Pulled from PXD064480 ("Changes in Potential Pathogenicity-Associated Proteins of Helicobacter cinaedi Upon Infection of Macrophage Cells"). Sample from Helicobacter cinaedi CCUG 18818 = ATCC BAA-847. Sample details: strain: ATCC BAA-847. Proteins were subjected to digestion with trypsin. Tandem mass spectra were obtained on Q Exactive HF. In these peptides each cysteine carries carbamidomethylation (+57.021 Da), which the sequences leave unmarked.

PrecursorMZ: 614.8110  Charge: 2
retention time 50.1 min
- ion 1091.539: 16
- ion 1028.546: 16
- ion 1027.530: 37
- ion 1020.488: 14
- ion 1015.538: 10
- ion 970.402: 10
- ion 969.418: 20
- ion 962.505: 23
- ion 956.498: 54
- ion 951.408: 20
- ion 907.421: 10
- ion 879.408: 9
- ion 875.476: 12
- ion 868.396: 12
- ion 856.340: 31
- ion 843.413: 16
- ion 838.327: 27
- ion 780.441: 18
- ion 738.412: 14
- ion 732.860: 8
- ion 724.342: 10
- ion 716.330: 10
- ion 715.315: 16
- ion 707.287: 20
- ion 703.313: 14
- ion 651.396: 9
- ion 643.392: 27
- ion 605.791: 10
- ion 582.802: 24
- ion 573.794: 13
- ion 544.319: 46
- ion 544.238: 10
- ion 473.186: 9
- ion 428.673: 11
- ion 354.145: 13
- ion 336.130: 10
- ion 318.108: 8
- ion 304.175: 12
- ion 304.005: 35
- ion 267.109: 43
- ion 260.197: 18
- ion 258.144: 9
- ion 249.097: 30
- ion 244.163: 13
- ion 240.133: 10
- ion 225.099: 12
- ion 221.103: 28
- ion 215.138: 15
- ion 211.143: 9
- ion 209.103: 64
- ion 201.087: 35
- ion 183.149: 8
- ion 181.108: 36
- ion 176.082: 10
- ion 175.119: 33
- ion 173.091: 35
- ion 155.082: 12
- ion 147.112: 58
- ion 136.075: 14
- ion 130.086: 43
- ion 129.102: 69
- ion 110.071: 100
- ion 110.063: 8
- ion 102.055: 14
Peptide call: EHSHSFMLIK (prob. 99%)
Modifications: none
Monoisotopic mass: 1227.6070 Da
Mass error: +0.3 ppm
Share of listed intensity explained: 42%
Bonds covered: 7 of 9
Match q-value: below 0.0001
Measured neutral mass: 1227.607 Da
Residues the ladder does not order: E1-H2, F6-M7
Ions assigned: {"102.055": "a1", "110.071": "immonium H", "129.102": "y1-H2O", "130.086": "y1-NH3", "147.112": "y1", "249.097": "b2-H2O", "260.197": "y2", "267.109": "b2", "336.130": "b3-H2O", "354.145": "b3", "428.673": "b7²⁺", "473.186": "b4-H2O", "651.396": "y5", "707.287": "b6-H2O", "738.412": "y6", "838.327": "b7-H2O", "856.340": "b7", "875.476": "y7", "951.408": "b8-H2O", "962.505": "y8", "969.418": "b8"}